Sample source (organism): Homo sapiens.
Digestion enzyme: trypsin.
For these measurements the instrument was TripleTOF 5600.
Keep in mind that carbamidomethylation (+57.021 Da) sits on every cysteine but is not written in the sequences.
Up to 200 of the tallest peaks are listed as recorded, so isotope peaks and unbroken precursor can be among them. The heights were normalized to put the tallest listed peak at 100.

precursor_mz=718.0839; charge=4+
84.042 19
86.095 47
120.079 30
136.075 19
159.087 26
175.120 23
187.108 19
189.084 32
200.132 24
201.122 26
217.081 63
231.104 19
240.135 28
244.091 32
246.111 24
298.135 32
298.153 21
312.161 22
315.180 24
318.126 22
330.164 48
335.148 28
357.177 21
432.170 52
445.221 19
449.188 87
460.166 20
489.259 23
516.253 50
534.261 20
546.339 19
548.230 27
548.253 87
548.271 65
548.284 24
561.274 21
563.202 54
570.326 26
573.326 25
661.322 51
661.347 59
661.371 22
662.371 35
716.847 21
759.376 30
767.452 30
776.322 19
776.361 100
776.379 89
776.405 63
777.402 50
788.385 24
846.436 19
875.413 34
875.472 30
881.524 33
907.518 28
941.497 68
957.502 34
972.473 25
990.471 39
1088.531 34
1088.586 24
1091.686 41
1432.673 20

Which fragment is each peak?
776.379: y6 | 449.188: y3 | 548.253: y4 | 217.081: b2 | 661.347: y5 | 432.170: y3-NH3 | 516.253: b4 | 330.164: b3 | 86.095: L/I immonium | 990.471: y8 | 1088.531: b9 | 189.084: a2 | 120.079: F immonium | 335.148: y2 | 972.473: y8-H2O | 175.120: y1 | 318.126: y2-NH3 | 312.161: b3-H2O | 1432.673: b12

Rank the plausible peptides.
{"SELWKPEAFSQEFGDQDVDLVNCR": "high, 99%"}

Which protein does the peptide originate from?
Lysine-specific demethylase 3B (KDM3B, Q7LBC6), residues 1426 to 1449.

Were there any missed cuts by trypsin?
There are none.